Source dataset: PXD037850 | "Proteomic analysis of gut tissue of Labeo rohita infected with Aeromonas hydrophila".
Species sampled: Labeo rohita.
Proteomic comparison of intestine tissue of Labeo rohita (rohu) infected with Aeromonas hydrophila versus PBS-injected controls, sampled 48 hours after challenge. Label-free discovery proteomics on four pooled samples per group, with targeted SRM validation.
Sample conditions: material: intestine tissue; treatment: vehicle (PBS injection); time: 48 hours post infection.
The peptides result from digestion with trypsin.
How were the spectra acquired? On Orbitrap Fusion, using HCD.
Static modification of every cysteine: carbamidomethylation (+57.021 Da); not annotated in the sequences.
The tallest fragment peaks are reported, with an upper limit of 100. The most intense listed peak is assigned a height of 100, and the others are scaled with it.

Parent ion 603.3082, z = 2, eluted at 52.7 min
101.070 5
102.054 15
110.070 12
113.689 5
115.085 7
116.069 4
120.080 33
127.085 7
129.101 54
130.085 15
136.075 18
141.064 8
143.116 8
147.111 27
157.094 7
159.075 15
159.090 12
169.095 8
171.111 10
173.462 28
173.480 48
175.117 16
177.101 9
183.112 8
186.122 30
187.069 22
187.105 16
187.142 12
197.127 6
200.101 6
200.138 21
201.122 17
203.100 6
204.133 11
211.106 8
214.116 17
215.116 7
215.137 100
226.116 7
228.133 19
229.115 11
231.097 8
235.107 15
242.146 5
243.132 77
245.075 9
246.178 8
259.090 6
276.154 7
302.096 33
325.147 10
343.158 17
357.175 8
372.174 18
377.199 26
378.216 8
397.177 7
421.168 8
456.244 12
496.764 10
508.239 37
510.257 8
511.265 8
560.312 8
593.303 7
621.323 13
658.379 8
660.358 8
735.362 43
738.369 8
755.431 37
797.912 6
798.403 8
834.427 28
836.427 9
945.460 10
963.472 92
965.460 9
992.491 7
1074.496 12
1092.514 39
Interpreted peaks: {"y1": 147.111, "y2": 276.154, "y3": 377.199, "y4": 508.239, "y5": 621.323, "y6": 735.362, "y7": 834.427, "y8": 963.472, "y9": 1092.514, "b2": 243.132, "b3": 372.174, "y1-H2O": 129.101, "y1-NH3": 130.085, "y8-H2O": 945.460, "y9-H2O": 1074.496, "a2": 215.137, "internal EVN-H2O": 325.147, "internal EVN": 343.158, "internal EVNI": 456.244, "Imm-E": 102.054}
Candidates, best first:
- IEEVNIMTEK [near certain, 99%]
Modifications: none; Elemental formula: C51H88N12O19S; Theoretical neutral mass: 1204.6009 Da; Bonds covered: 9 of 9; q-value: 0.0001; Observed mass: 1204.602 Da; Residues the ladder does not order: none